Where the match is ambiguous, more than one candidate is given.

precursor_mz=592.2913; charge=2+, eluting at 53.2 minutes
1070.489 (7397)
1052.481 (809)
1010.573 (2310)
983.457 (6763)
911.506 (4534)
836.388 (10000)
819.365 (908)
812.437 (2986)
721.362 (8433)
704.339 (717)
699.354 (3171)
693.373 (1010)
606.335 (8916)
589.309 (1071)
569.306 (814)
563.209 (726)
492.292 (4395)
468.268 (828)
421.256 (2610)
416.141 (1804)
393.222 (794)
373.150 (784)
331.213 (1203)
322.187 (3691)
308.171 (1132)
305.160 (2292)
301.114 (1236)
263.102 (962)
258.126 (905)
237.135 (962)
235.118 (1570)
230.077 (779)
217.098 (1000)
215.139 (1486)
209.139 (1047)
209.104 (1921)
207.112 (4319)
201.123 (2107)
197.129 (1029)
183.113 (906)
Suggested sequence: LSFDDNAVFR
P(correct): 99%
Other candidates: none
Modified residues: none; Formula: C53H78N14O17; Calculated mass: 1182.5669 Da; Mass error: +0.9 ppm; Share of listed intensity explained: 66%; Backbone bonds with an ion: 8 of 9; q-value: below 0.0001; From protein: Succinate--CoA ligase [ADP-forming] subunit beta, mitochondrial (LMXM_36_2950, E9AT73); Location: 243-252; Precursor neutral mass: 1182.568 Da; Order not fixed by the main ion series: F9-R10
Marked peaks: y_7 (836.39); y_5 (606.34); y_6 (721.36); y_9 (1070.49); y_8 (983.46); y_4 (492.29); y_2 (322.19); y_3 (421.26); y_2-NH3 (305.16); b_2 (201.12); int(DDNA) (416.14); int(DNA) (301.11); y_5-NH3 (589.31); int(FD) (263.10); y_7-NH3 (819.37); b_2-H2O (183.11); y_9-H2O (1052.48); int(DN) (230.08); y_6-NH3 (704.34)
Further peaks fit a co-eluting peptide: GEWAIAHVVLGSSHVGR [z=3] - b_3 (373.15); y_4 (468.27); y_7 (699.35); y_8 (812.44); y_9 (911.51); y_10 (1010.57)

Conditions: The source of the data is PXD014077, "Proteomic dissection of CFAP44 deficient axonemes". Organism: Leishmania mexicana MHOM/GT/2001/U1103. Experimental condition: strain: MHOM/GT/2001/U1103 Cas9 T7; material: flagellar skeletons (axonemes) of promastigotes; genotype: parental (Cas9 T7); extract: detergent- and salt-insoluble flagellar skeleton fraction. Peptides were generated by digestion with trypsin. Instrument: Q Exactive; fragmentation: HCD.